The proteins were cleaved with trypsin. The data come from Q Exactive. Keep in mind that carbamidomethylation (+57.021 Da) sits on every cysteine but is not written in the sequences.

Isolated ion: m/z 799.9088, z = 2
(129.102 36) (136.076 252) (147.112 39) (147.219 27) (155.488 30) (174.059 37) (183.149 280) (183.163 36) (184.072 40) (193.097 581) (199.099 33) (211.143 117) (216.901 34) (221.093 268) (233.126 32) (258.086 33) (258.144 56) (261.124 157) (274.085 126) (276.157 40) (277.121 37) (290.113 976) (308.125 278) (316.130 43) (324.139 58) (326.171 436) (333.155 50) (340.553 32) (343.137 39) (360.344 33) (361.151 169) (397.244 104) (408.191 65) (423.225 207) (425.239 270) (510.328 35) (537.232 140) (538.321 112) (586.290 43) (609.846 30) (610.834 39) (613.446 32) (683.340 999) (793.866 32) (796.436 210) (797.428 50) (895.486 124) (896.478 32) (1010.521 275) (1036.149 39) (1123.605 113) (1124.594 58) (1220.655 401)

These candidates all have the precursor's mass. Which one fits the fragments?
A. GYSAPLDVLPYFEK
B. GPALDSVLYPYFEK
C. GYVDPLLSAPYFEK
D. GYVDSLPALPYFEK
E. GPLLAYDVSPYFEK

GYSAPLDVLPYFEK, choice A.

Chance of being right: 99%
Matched peaks:
y_5 683.34
b_3-H2O 290.11
a_2 193.10
internal PLD 326.17
y_10 1220.66
internal PL-CO 183.15
b_3 308.13
y_8 1010.52
internal PLDV 425.24
b_2 221.09
Imm-Y 136.08
y_6 796.44
y_3 423.23
b_4-H2O 361.15
internal PY 261.12
internal PYFE 537.23
y_7 895.49
internal PL 211.14
y_9 1123.61
internal PLDVL 538.32
internal PYF 408.19
y_2-H2O 258.14
y_4 586.29
y_2 276.16
y_1 147.11
y_10++ 610.83
internal FE 277.12
y_1-H2O 129.10